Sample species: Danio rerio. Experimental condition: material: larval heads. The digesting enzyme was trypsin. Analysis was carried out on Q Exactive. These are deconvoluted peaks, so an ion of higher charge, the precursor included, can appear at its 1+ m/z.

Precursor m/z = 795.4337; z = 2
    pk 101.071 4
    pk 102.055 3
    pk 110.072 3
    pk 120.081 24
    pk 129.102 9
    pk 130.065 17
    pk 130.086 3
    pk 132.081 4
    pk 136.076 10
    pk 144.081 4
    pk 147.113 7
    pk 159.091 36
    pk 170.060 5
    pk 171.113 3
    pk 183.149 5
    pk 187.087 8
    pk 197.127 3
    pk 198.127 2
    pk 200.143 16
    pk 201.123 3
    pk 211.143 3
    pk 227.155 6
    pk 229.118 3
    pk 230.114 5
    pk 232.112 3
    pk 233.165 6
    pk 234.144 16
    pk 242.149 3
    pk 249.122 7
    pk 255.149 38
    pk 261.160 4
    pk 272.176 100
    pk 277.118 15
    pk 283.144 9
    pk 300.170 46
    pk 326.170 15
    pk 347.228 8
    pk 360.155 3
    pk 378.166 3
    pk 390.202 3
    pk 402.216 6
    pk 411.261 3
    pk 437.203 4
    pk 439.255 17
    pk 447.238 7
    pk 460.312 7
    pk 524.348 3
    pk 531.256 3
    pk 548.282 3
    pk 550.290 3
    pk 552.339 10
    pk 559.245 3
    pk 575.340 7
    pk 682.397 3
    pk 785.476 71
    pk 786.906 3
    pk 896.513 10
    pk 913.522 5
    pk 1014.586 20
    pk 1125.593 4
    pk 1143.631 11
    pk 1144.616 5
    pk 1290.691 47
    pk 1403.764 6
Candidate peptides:
#1 WLFETQPLDLISK	very strong, 99%
PTMs: none; Formula: C76H116N16O21; Error: +1.7 ppm; Bonds covered: 10 of 12; Source protein: Xin actin-binding repeat-containing 2a (xirp2a, F8W4U4); Position in protein: 633-645; Order not shown by the fragments: T5-Q6, P7-L8
Peaks accounted for: 101.071 is Imm-Q | 102.055 is Imm-E | 120.081 is Imm-F | 129.102 is y1-H2O | 130.086 is y1-NH3 | 147.113 is y1 | 159.091 is Imm-W | 183.149 is int. PL-CO | 201.123 is int. IS | 211.143 is int. PL | 229.118 is int. LD | 230.114 is int. TQ | 233.165 is int. LF-CO | 234.144 is y2 | 249.122 is int. FE-CO | 261.160 is int. LF | 272.176 is a2 | 277.118 is int. FE | 300.170 is b2 | 326.170 is int. PLD | 347.228 is y3 | 360.155 is int. FET-H2O | 378.166 is int. FET | 390.202 is int. LFE | 439.255 is int. PLDL | 447.238 is b3 | 460.312 is y4 | 552.339 is int. PLDLI | 575.340 is y5 | 785.476 is y7 | 896.513 is y8-NH3 | 1014.586 is y9 | 1143.631 is y10 | 1290.691 is y11 | 1403.764 is y12